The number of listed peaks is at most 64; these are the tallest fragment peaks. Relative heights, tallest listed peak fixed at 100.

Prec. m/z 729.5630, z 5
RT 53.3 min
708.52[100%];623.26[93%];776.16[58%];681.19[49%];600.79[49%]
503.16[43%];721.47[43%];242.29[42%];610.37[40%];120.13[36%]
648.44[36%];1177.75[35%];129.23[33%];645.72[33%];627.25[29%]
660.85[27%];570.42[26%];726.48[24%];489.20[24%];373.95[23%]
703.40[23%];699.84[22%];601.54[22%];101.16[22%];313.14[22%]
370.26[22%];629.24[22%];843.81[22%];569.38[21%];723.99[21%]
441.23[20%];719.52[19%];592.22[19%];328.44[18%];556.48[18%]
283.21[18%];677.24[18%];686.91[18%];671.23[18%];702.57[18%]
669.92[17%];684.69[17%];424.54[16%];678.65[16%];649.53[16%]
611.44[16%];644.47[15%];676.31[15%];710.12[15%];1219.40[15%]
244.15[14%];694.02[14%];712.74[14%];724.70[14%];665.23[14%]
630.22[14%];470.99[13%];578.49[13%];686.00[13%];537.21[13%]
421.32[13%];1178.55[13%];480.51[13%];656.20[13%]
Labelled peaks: y6 = 610.37; y7 = 681.19; y14 2+ = 694.02; y19 3+ = 645.72; y21 3+ = 702.57; y23 3+ = 776.16; b2 = 242.29; b3 = 370.26; b4 = 441.23; b5 = 569.38; b8 2+ = 503.16; a1 = 101.16; imm F = 120.13; y6 isotope = 611.44
Likeliest peptide: KLQAQC[Carbamidomethyl]QFLSDGYVAHLGQLEAGSHSHAPSGPPR
Estimated confidence: 0.90
Modifications: carbamidomethylation on C6 | Formula: C158H243N49O49S | Error: +1.0 ppm | Share of listed intensity explained: 27% | Bond coverage: 11 of 33 | Protein match: Membrane-associated phosphatidylinositol transfer protein 1 (Pitpnm1, O35954) | Precursor neutral mass: 3642.779 Da | Order taken from the database: K1-L2, C6-F8, L9-D11, G12-Y13, V14-A15, H16-L20, E21-H27, P29-R34

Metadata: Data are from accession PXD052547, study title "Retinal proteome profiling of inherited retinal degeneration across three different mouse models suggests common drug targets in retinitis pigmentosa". Source organism: Mus musculus. The sample: material: retina; genotype: RhoP23H/WT heterozygous; health: retinitis pigmentosa model (autosomal dominant). Protease used: trypsin. Instrument used: Orbitrap Fusion Lumos. Fragmentation used: HCD. The fragment scans are low resolution (about ±0.5 m/z).